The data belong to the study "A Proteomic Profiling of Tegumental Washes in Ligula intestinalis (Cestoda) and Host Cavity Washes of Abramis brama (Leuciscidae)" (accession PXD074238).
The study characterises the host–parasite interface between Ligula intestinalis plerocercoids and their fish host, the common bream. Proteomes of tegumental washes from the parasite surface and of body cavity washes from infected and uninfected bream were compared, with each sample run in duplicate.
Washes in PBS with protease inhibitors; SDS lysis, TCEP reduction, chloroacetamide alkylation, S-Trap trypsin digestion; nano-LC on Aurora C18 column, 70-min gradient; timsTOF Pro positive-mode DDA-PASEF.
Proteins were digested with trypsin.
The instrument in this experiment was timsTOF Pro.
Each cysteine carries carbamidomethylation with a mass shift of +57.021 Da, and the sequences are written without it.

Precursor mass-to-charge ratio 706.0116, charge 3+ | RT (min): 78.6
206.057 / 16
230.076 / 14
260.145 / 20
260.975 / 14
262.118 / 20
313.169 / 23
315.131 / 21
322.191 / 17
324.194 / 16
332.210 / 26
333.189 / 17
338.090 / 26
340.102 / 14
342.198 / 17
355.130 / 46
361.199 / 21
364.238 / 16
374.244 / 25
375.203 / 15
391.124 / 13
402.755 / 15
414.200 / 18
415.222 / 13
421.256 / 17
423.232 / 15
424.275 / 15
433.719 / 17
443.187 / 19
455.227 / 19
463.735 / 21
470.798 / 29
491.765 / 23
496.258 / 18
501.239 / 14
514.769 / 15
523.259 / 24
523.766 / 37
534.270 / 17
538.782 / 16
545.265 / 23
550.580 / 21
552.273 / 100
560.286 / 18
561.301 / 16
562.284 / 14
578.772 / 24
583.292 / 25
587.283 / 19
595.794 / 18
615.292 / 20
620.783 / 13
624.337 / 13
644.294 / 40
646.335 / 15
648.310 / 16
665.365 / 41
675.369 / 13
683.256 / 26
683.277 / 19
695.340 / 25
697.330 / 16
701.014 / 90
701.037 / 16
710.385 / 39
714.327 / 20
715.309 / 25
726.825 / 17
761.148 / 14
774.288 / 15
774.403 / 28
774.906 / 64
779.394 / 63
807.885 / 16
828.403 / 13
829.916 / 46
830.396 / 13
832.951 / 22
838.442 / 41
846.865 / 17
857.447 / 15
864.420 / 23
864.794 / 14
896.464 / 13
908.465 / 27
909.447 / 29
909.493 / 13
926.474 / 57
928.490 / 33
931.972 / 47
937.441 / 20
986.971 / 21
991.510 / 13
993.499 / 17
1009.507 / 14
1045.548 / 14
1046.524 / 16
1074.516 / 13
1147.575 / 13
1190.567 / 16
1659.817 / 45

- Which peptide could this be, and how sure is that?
  1. NDYIHALVTYFNIEFTR, probability 0.90

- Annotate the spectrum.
  b2: 230.076
y5^2: 333.189
b7^2: 414.200
int(HALV): 421.256
y3: 423.232
b8-NH3^2: 455.227
b8^2: 463.735
y4-H2O: 534.270
y8^2: 545.265
y4: 552.273
b10-NH3^2: 587.283
b10^2: 595.794
y5: 665.365
b6: 714.327
y6: 779.394
b8-H2O: 908.465
b8-NH3: 909.447
b8: 926.474
b9-H2O: 1009.507
b10: 1190.567

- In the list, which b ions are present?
  b2, b6, b7, b8 and b10.

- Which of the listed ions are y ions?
  y3, y4, y5, y6 and y8.

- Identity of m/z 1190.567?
  The signal at m/z 1190.567 is annotated b10: the first 10 residues (NDYIHALVTY), charge 1+.